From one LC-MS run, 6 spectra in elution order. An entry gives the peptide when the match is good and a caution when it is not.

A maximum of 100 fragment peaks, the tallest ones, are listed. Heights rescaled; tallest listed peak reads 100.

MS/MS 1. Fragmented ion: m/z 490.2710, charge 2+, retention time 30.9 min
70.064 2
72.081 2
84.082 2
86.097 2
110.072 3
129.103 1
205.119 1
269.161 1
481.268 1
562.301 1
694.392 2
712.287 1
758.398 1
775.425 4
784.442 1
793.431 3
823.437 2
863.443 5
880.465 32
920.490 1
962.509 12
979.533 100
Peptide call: REYIGRSV, probability 90%
Formula: C42H70N14O13; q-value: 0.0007
What each peak is:
72.081: imm V
86.097: imm L/I
205.119: y2
481.268: precursor-H2O++
562.301: b4
694.392: y6
758.398: b6-NH3
775.425: b6
823.437: y7
979.533: precursor

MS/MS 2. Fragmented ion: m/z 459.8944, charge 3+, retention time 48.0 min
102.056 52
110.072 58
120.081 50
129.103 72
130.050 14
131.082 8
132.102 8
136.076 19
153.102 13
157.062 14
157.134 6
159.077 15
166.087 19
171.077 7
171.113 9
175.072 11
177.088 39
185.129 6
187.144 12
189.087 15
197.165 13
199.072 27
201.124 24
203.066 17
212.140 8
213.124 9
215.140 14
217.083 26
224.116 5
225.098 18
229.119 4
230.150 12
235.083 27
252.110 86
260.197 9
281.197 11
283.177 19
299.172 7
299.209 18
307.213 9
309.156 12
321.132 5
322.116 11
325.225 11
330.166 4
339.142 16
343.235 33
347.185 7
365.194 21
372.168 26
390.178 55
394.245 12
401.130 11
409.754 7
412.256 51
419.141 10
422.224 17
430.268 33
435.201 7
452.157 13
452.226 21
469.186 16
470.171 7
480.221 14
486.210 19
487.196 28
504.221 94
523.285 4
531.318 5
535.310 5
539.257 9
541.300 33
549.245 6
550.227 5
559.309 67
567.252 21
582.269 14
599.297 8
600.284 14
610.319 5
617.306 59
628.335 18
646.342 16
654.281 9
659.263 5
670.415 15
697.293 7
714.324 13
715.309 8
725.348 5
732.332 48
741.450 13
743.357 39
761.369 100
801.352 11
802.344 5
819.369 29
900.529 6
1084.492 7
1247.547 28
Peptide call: KTISESDLNHSF, probability 99%
Formula: C59H92N16O22; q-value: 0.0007; Species: Homo sapiens
What each peak is:
102.056: imm E
110.072: imm H
120.081: imm F
166.087: y1
175.072: SD-CO internal
187.144: TI-CO internal
189.087: SE-CO internal
199.072: SE-H2O internal
201.124: IS internal
203.066: SD internal
212.140: b2-H2O
213.124: b2-NH3
215.140: TI internal
217.083: SE internal
224.116: NH-CO internal
225.098: HS internal
229.119: DL internal
230.150: b2
252.110: NH internal
309.156: y5++
321.132: NHS-H2O internal
325.225: b3-H2O
330.166: ISE internal
339.142: NHS internal
343.235: b3
365.194: LNH internal
372.168: y3-H2O
390.178: y3
412.256: b4-H2O
419.141: SESD internal
430.268: b4
452.226: LNHS internal
480.221: DLNH internal
486.210: y4-H2O
487.196: y4-NH3
504.221: y4
531.318: a5
541.300: b5-H2O
559.309: b5
599.297: y5-H2O
600.284: y5-NH3
617.306: y5
628.335: b6-H2O
646.342: b6
714.324: y6-H2O
715.309: y6-NH3
732.332: y6
743.357: b7-H2O
761.369: b7
801.352: y7-H2O
802.344: y7-NH3
819.369: y7

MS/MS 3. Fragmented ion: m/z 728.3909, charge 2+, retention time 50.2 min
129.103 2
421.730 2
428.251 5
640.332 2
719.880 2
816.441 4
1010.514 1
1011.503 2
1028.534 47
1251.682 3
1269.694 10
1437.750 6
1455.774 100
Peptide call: KLADPDEVARRW, probability 90%
Formula: C64H102N20O19; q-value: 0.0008; Species: Homo sapiens
What each peak is:
428.251: b4
640.332: b6
719.880: precursor-NH3++
816.441: y6
1010.514: y8-H2O
1011.503: y8-NH3
1028.534: y8
1251.682: b11
1455.774: precursor

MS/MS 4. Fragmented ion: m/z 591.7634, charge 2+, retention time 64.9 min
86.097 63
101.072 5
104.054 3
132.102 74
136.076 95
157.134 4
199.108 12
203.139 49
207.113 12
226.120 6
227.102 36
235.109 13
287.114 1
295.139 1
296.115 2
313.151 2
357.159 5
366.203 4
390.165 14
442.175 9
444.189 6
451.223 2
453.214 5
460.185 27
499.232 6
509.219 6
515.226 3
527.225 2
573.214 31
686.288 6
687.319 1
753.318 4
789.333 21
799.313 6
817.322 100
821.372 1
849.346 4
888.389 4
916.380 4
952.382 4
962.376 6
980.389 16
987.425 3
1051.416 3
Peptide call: M[+15.9949]PQSMPEYAL, probability 70%; else MPQSM[+15.9949]PEYAL, probability 20%
These differ only in where the modification sits.
Species: Homo sapiens
What each peak is for the leading candidate:
86.097: imm L/I
101.072: imm Q
104.054: imm M
132.102: y1
136.076: imm Y
199.108: PE-CO internal
203.139: y2
207.113: YA-CO internal
226.120: PQ internal
227.102: PE internal
235.109: YA internal
295.139: PQS-H2O internal
313.151: PQS internal
366.203: y3
390.165: PEY internal
442.175: b4-H2O
444.189: PQSM internal
460.185: b4
527.225: b5-CH4SO
573.214: b5-H2O
789.333: a7
799.313: b7-H2O
817.322: b7
962.376: b8-H2O
980.389: b8
987.425: b9-CH4SO
1051.416: b9

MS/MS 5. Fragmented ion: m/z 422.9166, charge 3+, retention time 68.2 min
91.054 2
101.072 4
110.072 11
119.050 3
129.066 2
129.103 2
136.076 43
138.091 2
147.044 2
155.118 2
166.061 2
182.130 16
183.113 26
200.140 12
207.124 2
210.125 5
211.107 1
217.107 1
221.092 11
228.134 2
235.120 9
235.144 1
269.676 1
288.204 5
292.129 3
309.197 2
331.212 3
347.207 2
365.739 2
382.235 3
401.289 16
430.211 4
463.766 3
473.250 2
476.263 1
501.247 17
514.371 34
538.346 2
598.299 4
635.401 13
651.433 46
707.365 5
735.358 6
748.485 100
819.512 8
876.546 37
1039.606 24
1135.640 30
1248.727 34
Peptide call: QVYGAPHLLRL, probability 99%
Formula: C59H95N17O14; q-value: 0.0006
What each peak is:
101.072: a1
110.072: imm H
129.066: GA internal
136.076: imm Y
200.140: a2
207.124: PH-CO internal
210.125: b2-H2O
211.107: b2-NH3
221.092: YG internal
228.134: b2
235.120: PH internal
288.204: y2
292.129: YGA internal
347.207: y9+++
401.289: y3
430.211: b4-H2O
501.247: b5-H2O
514.371: y4
598.299: b6-H2O
651.433: y5
735.358: b7-H2O
748.485: y6
819.512: y7
876.546: y8
1039.606: y9
1135.640: b10

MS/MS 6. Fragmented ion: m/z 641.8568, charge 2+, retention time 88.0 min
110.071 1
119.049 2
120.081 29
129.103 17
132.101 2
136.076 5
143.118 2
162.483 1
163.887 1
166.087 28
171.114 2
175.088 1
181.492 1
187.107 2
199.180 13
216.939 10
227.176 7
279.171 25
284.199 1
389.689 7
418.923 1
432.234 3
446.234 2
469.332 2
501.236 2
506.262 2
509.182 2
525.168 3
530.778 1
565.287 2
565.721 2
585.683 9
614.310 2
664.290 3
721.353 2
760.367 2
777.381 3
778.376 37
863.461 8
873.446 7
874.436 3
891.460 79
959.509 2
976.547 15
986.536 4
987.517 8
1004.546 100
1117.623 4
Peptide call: KVYDSQGLLIF, probability 99%
Formula: C61H95N13O17; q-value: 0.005; Species: Homo sapiens
What each peak is:
120.081: imm F
136.076: imm Y
143.118: GL-CO internal
166.087: y1
171.114: GL internal
199.180: LL-CO internal
227.176: LL internal
279.171: y2
284.199: GLL internal
389.689: b7++
446.234: b8++
506.262: b4
721.353: b6
760.367: b7-H2O
778.376: b7
863.461: a8
873.446: b8-H2O
874.436: b8-NH3
891.460: b8
976.547: a9
986.536: b9-H2O
987.517: b9-NH3
1004.546: b9
1117.623: b10

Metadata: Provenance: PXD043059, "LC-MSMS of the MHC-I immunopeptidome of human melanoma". The sample under study is from Homo sapiens. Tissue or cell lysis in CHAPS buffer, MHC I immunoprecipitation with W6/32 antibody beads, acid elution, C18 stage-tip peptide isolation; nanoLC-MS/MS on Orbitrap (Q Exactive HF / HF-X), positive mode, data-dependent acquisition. The sample: extract: MHC class I immunoprecipitated peptides. Enzyme field: none; sample not digested.